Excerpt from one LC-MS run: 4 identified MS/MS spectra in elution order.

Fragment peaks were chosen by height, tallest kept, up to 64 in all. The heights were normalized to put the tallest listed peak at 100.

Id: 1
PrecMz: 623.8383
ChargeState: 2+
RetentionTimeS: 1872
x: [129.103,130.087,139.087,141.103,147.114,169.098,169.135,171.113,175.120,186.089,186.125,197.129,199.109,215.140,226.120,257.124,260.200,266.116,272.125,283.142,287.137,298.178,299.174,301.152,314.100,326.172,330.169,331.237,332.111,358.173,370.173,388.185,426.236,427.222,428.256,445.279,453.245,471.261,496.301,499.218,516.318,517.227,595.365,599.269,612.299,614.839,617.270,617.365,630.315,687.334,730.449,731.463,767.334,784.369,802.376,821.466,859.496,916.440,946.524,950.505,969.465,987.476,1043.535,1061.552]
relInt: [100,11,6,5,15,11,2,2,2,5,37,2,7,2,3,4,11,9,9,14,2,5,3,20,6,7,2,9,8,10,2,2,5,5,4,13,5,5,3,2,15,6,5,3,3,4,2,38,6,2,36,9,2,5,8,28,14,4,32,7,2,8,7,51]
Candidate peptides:
1. GKDSEITANALK | 99%
Peak labels: y1 = 147.114 | y2 = 260.200 | y3 = 331.237 | y4 = 445.279 | y5 = 516.318 | y6 = 617.365 | y7 = 730.449 | y8 = 859.496 | y9 = 946.524 | y10 = 1061.552 | b2 = 186.125 | b3 = 301.152 | b4 = 388.185 | b5 = 517.227 | b6 = 630.315 | b9 = 916.440 | b10 = 987.476 | y1-H2O = 129.103 | y1-NH3 = 130.087 | y4-NH3 = 428.256 | y10-H2O = 1043.535 | b2-NH3 = 169.098 | b3-H2O = 283.142 | b4-H2O = 370.173 | b5-H2O = 499.218 | b6-H2O = 612.299 | b10-H2O = 969.465 | prec-H2O++ = 614.839 | internal-AN = 186.089 | internal-IT-H2O = 197.129 | internal-IT = 215.140 | internal-ANA = 257.124 | internal-TAN = 287.137 | internal-NAL = 299.174 | internal-DSE-H2O = 314.100 | internal-SEI = 330.169 | internal-DSE = 332.111 | internal-TANA = 358.173

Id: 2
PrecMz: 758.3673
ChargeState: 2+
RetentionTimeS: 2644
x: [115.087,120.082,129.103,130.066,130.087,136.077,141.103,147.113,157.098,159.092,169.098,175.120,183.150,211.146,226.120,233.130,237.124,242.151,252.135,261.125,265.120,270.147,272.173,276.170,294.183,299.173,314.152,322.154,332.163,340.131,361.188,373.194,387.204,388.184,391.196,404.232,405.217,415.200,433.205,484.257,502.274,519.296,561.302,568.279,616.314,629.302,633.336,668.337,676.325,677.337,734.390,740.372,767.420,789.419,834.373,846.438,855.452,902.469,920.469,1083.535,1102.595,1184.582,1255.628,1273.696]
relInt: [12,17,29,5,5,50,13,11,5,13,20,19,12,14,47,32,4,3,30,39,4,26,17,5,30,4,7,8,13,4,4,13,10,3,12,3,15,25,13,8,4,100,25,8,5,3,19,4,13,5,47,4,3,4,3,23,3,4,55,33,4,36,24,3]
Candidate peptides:
1. YPATYWTNPQFK | 99%
Peak labels: y1 = 147.113 | y2 = 294.183 | y4 = 519.296 | y5 = 633.336 | y6 = 734.390 | y7 = 920.469 | y8 = 1083.535 | y9 = 1184.582 | y10 = 1255.628 | b2 = 261.125 | b3 = 332.163 | b4 = 433.205 | y1-H2O = 129.103 | y1-NH3 = 130.087 | y2-H2O = 276.170 | y3-H2O = 404.232 | y3-NH3 = 405.217 | y4-NH3 = 502.274 | y5-NH3 = 616.314 | y7-H2O = 902.469 | b3-H2O = 314.152 | b4-H2O = 415.200 | a2 = 233.130 | internal-PA-CO = 141.103 | internal-PA = 169.098 | internal-PQ = 226.120 | internal-TY-CO = 237.124 | internal-PAT-H2O = 252.135 | internal-TY = 265.120 | internal-PAT = 270.147 | immonium F = 120.082 | immonium Y = 136.077 | immonium W = 159.092

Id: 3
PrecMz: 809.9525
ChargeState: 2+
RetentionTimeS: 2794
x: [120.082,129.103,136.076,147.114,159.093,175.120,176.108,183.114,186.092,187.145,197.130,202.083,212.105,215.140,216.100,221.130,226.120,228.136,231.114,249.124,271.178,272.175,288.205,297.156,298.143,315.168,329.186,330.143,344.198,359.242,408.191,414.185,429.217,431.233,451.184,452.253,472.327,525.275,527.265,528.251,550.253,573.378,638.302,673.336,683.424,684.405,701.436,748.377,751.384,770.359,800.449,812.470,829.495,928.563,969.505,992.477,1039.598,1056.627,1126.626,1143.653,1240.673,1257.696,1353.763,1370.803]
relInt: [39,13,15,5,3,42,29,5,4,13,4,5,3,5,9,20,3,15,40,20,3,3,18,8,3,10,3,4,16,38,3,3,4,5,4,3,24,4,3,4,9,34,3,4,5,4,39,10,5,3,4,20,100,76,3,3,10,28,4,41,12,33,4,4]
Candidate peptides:
1. FTLNSQVQQTIALR | 99%
Peak labels: y1 = 175.120 | y2 = 288.205 | y3 = 359.242 | y4 = 472.327 | y5 = 573.378 | y6 = 701.436 | y7 = 829.495 | y8 = 928.563 | y9 = 1056.627 | y10 = 1143.653 | y11 = 1257.696 | b2 = 249.124 | y2-NH3 = 271.178 | y6-H2O = 683.424 | y6-NH3 = 684.405 | y7-NH3 = 812.470 | y9-NH3 = 1039.598 | y10-NH3 = 1126.626 | y11-NH3 = 1240.673 | y12-NH3 = 1353.763 | b2-H2O = 231.114 | b3-H2O = 344.198 | b6-H2O = 673.336 | a2 = 221.130 | internal-TL-CO = 187.145 | internal-TL-H2O = 197.130 | internal-NS = 202.083 | internal-TL = 215.140 | internal-SQ = 216.100 | internal-LN = 228.136 | internal-LNS-H2O = 297.156 | internal-LNS = 315.168 | internal-TLN = 329.186 | internal-NSQ = 330.143 | immonium F = 120.082

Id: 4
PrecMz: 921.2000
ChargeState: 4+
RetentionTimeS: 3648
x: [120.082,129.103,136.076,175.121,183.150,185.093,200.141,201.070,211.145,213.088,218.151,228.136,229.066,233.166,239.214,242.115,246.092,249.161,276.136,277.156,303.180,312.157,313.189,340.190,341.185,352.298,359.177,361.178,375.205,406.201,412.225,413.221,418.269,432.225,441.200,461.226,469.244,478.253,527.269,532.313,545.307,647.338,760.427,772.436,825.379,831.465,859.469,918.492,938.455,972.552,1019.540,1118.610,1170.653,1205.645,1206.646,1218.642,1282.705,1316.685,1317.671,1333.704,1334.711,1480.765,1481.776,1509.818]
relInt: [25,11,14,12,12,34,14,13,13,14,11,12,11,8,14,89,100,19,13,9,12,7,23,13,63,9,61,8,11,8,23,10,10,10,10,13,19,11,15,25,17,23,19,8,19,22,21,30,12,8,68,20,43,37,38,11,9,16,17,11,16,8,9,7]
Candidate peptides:
1. [Acetyl]-FQPDPEPREYGQTQKMNLFQSVTSALDNSLAK | 85%
Peak labels: y2 = 218.151 | y4 = 418.269 | y5 = 532.313 | y6 = 647.338 | y7 = 760.427 | y8 = 831.465 | y9 = 918.492 | y10 = 1019.540 | y11 = 1118.610 | y12 = 1205.645 | y13 = 1333.704 | y14 = 1480.765 | y1-H2O = 129.103 | y2-H2O = 200.141 | y13-NH3 = 1316.685 | internal-MNL = 359.177 | internal-NLF = 375.205 | immonium F = 120.082 | immonium Y = 136.076 | y12 isotope = 1206.646 | y13 isotope = 1334.711 | y14 isotope = 1481.776

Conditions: Source organism: Homo sapiens. Peptide fragmentation: HCD.